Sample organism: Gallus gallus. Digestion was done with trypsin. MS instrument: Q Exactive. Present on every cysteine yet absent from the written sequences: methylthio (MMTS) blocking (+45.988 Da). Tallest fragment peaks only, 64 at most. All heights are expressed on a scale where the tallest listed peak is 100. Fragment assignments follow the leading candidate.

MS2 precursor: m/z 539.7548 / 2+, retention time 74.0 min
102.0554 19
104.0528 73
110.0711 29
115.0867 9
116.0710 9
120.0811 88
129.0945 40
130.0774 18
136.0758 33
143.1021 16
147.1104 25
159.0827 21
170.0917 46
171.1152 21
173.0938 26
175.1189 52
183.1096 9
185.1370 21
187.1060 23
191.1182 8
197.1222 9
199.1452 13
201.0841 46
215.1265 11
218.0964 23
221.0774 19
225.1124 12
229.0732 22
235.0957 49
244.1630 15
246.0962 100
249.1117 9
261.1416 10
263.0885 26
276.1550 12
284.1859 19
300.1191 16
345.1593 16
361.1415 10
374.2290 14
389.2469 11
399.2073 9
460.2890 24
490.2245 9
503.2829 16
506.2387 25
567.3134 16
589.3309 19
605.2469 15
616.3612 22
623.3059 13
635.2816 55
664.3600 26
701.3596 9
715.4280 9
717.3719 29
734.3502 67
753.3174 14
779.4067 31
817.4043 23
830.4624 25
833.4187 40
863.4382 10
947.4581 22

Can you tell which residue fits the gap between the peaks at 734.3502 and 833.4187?
Difference 99.0685, in line with valine (V) (residue mass 99.0684).

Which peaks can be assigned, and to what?
y1 = 175.1189, y4 = 506.2387, y5 = 635.2816, y6 = 734.3502, y7 = 833.4187, y8 = 947.4581, b3 = 345.1593, a2 = 218.0964, imm E = 102.0554, imm M = 104.0528

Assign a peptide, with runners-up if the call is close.
- MNVVEAMER 99%

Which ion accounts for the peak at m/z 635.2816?
The signal at m/z 635.2816 corresponds to y5, namely the last 5 residues (EAMER), charge 1+.

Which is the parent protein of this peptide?
Peptidyl-prolyl cis-trans isomerase (D0EKR3), residues 136 to 144; number of other genes with the same peptide: 1.

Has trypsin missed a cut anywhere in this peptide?
There are none.